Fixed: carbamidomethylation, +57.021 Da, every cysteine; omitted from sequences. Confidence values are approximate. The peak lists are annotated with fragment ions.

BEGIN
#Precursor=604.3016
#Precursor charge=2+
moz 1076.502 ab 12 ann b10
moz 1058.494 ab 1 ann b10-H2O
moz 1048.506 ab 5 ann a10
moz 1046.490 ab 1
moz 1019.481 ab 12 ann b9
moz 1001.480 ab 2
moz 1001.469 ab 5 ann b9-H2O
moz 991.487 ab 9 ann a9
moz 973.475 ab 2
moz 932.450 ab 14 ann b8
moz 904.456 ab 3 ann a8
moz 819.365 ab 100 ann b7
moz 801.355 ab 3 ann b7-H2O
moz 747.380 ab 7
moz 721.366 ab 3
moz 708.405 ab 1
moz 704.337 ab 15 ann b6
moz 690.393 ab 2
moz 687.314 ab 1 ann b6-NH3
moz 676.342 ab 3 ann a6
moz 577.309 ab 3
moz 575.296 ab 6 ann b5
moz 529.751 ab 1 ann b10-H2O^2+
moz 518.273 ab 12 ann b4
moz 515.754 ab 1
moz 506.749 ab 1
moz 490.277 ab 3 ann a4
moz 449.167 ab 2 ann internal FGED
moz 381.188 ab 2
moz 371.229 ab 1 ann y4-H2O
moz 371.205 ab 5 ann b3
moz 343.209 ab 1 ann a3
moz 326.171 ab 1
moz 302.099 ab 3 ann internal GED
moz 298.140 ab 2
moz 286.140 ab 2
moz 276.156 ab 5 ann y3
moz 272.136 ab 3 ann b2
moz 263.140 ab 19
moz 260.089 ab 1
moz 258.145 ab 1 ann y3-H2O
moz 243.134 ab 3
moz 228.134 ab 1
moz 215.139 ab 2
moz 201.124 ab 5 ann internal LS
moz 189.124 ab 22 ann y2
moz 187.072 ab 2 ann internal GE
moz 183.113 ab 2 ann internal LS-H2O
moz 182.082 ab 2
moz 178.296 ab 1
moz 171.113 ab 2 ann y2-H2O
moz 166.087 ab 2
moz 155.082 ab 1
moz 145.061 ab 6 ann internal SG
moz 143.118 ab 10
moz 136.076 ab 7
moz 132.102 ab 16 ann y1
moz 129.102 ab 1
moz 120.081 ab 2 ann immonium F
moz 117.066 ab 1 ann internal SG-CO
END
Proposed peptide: RDVFGEDLSGL (99%)
Modified residues: none; Formula: C52H82N14O19; Theoretical neutral mass: 1206.5881 Da; Error: +0.5 ppm; Bonds covered: 9 of 10; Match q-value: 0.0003; Source protein: Mitochondrial elongation factor G2 (fusm-2, Q95Y73); Protein positions: 308-318; Neutral mass: 1206.589 Da; Order taken from the database: R1-D2

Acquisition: Sample organism: Caenorhabditis elegans. The sample: strain: syp-4::ha(ie29); gfp::cosa-1(meIs8); genotype: HA-tagged SYP-4, GFP-tagged COSA-1; material: meiotic nuclei from germline; time: young adult (48 hours after L1); medium: peptone-enriched nematode growth medium with E. coli OP50; treatment: bait: anti-HA antibody (SYP-4::HA); extract: anti-HA immunoprecipitation, in-gel digestion. The peptides come from proteins digested with chymotrypsin.